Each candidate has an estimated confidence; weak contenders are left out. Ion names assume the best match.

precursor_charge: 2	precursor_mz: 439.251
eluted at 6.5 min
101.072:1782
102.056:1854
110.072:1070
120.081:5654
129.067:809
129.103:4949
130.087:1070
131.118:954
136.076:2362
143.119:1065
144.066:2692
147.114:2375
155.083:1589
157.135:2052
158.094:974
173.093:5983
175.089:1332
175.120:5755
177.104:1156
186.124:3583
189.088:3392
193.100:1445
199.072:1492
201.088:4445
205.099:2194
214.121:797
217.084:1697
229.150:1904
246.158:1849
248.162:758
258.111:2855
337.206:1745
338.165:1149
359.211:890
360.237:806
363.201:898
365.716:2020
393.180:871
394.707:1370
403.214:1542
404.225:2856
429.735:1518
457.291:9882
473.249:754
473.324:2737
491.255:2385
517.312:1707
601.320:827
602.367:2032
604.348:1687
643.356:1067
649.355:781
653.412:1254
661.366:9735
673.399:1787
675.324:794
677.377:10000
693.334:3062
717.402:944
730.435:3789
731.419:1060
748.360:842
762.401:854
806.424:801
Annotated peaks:
mz,ion
102.056,immonium E
120.081,immonium F
158.094,y_1-17
175.120,y_1
177.104,a_2
205.099,b_2
258.111,internal GAE
337.206,y_6^2
365.716,y_7^2
473.324,y_4
602.367,y_5
673.399,y_6
730.435,y_7
Candidate: FGAEAVKR (99%)
Matched intensity: 24% | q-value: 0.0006 | Source protein: Transcriptional regulator (DEACI_1937, A0A8S0WNG9) | Location: 117-124 | Taxon: Acididesulfobacillus acetoxydans | Precursor neutral mass: 876.487 Da | Residues the ladder does not order: A5-K7

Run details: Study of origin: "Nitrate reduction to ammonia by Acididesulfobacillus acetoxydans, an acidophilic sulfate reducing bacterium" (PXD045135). The sample originates from Acididesulfobacillus acetoxydans. Conditions of this sample: strain: DSM 29876; material: cells; medium: anoxic basal medium with glycerol and yeast extract; time: mid-exponential phase; treatment: sulfate as electron acceptor (20 mM sulfate). The peptides result from digestion with trypsin. These are HCD spectra acquired on Orbitrap Exploris 480.